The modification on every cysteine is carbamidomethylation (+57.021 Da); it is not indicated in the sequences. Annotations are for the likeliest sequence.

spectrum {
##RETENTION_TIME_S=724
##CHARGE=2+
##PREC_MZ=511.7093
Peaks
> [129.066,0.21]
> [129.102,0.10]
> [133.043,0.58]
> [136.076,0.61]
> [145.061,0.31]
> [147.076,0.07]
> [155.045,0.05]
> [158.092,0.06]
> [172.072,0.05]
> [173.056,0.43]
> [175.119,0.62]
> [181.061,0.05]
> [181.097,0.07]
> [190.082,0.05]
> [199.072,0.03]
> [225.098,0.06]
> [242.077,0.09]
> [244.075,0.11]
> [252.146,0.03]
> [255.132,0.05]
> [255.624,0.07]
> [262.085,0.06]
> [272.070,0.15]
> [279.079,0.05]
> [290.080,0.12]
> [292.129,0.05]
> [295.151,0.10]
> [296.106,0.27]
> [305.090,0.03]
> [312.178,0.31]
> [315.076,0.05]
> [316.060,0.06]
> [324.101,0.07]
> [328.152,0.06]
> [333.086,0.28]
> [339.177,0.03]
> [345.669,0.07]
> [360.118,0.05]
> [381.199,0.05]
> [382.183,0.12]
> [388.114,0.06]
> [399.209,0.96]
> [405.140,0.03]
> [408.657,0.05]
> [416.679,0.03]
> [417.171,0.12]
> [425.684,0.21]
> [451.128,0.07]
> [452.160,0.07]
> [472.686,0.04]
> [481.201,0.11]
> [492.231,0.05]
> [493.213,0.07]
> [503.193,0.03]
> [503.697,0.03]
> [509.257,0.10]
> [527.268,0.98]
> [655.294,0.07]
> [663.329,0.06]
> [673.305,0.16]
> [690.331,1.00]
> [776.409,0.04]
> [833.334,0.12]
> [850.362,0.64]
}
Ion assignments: y5 = 690.331, y4 = 527.268, y3 = 399.209, y6 = 850.362, y1 = 175.119, imm(Y) = 136.076, imm(C(cam)) = 133.043, b1 = 173.056, y2 = 312.178, a1 = 145.061, b2 = 333.086, internal CY-CO = 296.106, y6^2 = 425.684, y5-NH3 = 673.305, y6-NH3^2 = 417.171, y6-NH3 = 833.334, y3-NH3 = 382.183, y4-H2O = 509.257, y2-NH3 = 295.151, y5^2 = 345.669, internal CY = 324.101, y4-NH3^2 = 255.624, internal CYQ = 452.160, y1-NH3 = 158.092, internal SH = 225.098, y3-H2O = 381.199, b2-H2O = 315.076, y4-H2O^2 = 255.132, internal YQ = 292.129, y6-H2O^2 = 416.679, a2 = 305.090, precursor-NH3^2+i = 503.697, precursor-NH3^2 = 503.193
Shortlist: {"(carb)-ECYQSHR": "99%"}
PTMs: carbamylation on the N-terminus
Error: +0.5 ppm
Matched intensity: 80%
From protein: Programmed cell death 6-interacting protein (PDCD6IP, Q8WUM4)
Organism: Homo sapiens
Neutral mass: 1021.404 Da

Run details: Species sampled: Homo sapiens. The sample: clinical group: histologically normal; time: adult; material: monocytes; extract: basic reversed-phase peptide fractionation; method: basic reversed-phase fractionation, LTQ Orbitrap Elite; fraction: 16. The enzyme used for digestion was trypsin. The fragmentation method was HCD.